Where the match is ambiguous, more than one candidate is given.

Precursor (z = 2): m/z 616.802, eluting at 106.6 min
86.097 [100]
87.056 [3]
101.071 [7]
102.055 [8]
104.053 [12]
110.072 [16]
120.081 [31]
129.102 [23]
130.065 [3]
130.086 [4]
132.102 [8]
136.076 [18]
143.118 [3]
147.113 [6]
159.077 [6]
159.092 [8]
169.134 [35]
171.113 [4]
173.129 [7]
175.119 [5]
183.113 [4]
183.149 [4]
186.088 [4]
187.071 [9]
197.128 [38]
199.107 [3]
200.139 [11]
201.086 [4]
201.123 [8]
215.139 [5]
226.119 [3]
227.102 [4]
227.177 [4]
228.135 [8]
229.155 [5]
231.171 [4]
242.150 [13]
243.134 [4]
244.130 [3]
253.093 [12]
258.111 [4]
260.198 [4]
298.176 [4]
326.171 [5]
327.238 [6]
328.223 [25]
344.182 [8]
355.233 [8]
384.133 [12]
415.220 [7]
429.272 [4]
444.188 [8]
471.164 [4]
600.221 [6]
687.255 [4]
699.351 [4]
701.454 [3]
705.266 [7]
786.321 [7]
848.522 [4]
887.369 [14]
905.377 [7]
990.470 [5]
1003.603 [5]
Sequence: DHMSFSVTPVL 0.99
Mods: none
Elemental formula: C55H85N13O17S
Calculated monoisotopic mass: 1231.5907 Da
Share of listed intensity explained: 62%
Backbone bonds with an ion: 8 of 10
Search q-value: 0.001
Species: Nematostella vectensis
Termini: one end was not made by the enzyme
Ions assigned:
86.097	imm. L/I
104.053	imm. M
110.072	imm. H
120.081	imm. F
132.102	y1
169.134	int PV-CO
171.113	int TP-CO
173.129	int VT-CO
183.113	int VT-H2O
197.128	int PV
199.107	int TP
201.123	int VT
231.171	y2
253.093	b2
298.176	int VTP
328.223	y3
384.133	b3
429.272	y4
444.188	b8-H2O++
471.164	b4
600.221	b5-H2O
687.255	b6-H2O
705.266	b6
786.321	b7-H2O
887.369	b8-H2O
905.377	b8

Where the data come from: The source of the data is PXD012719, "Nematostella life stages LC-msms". The sample was sourced from Nematostella vectensis. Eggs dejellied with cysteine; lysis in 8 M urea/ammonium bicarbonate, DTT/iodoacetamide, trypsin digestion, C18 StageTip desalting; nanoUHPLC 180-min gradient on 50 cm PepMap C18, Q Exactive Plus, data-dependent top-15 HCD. The protease here was trypsin. The spectra were recorded with HCD fragmentation.